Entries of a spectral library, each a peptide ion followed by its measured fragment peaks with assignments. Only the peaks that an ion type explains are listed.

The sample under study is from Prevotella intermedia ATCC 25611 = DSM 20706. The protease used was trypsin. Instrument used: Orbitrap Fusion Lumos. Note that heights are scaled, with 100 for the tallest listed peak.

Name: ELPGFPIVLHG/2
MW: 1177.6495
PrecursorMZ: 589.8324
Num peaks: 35
86.10 10 imm(L/I)
102.05 7 a1
110.07 22 imm(H)
120.08 23 imm(F)
127.09 5 int(PG-CO)
155.08 75 int(PG)
183.15 6 int(LP-CO)
211.14 9 int(LP)
213.10 59 y2
215.14 81 a2
225.12 7 b2-H2O
243.13 13 b2
251.15 7 int(LH)
302.15 47 int(PGF)
310.21 20 int(PIV)
318.20 14 y6 2+
322.18 4 b3-H2O
326.18 23 y3
350.22 3 int(VLH)
379.20 4 b4-H2O
391.73 9 y7 2+
399.20 6 int(PGFP)
415.24 4 int(LPGF)
423.30 13 int(PIVL)
425.25 15 y4
468.77 61 y9 2+
512.29 12 int(PGFPI)
538.33 10 y5
544.28 2 b5
560.36 16 int(PIVLH)
611.36 17 int(PGFPIV)
635.39 100 y6
782.46 16 y7
839.48 30 y8
936.53 34 y9
Confidence: 99%

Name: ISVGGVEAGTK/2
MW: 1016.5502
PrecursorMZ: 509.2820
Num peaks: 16
84.08 10 imm(K-NH3)
86.10 100 imm(L/I)
102.05 16 imm(E)
129.10 23 y1-H2O
130.09 21 y1-NH3
147.11 21 y1
173.13 17 a2
201.12 29 b2
248.16 12 y2
305.18 8 y3
376.22 7 y4
505.26 8 y5
661.35 9 y7
718.37 42 y8
817.44 22 y9
904.47 19 y10
Confidence: 99%